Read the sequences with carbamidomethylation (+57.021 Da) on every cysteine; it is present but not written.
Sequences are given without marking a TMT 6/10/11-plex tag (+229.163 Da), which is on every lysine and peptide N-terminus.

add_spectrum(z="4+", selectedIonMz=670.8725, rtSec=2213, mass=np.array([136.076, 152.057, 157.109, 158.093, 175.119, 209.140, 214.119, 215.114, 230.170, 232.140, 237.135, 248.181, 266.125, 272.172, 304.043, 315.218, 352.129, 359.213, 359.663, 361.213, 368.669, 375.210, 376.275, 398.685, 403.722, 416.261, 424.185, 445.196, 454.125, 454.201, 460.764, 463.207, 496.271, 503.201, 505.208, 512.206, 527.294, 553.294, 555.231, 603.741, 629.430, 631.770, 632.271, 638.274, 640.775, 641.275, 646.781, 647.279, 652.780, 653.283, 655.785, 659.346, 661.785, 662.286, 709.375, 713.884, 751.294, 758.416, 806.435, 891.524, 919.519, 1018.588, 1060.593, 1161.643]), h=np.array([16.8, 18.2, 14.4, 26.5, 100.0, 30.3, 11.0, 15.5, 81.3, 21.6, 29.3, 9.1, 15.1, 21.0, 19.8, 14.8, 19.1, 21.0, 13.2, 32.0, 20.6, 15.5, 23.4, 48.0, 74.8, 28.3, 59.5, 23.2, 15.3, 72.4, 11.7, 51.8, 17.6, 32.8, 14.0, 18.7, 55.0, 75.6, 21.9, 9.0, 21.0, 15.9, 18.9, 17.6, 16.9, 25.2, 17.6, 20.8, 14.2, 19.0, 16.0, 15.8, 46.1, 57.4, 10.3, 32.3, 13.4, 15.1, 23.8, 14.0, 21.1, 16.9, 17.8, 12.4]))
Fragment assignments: 175.12 is y(1), 272.17 is y(2), 629.43 is y(3), 315.22 is y(3)(2+), 1060.59 is y(7), 1161.64 is y(8), 713.88 is y(11)(2+), 359.21 is b(1), 496.27 is b(2), 553.29 is b(3), 375.21 is b(5)(2+), 806.44 is b(6), 403.72 is b(6)(2+), 919.52 is b(7), 1018.59 is b(8), 157.11 is y(1)-H2O, 158.09 is y(1)-NH3, 891.52 is a(7), 266.13 is internal GAH, 454.20 is internal HTNT, 230.17 is whole tag
First choice: EHGPVGLVHVGAHTNTTDKPR [0.99]
Elemental formula: C111[13C]8H192N34[15N]2O34
Calculated mass: 2679.4611 Da
Precursor error: -0.1 ppm
Bonds covered: 13 of 20
Source protein: Guanidino acid hydrolase, mitochondrial (Agmat, A2AS89)
Species: Mus musculus

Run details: The origin of the sample is Mus musculus. The sample: material: liver. The digesting enzyme was trypsin. Acquired on Q Exactive HF.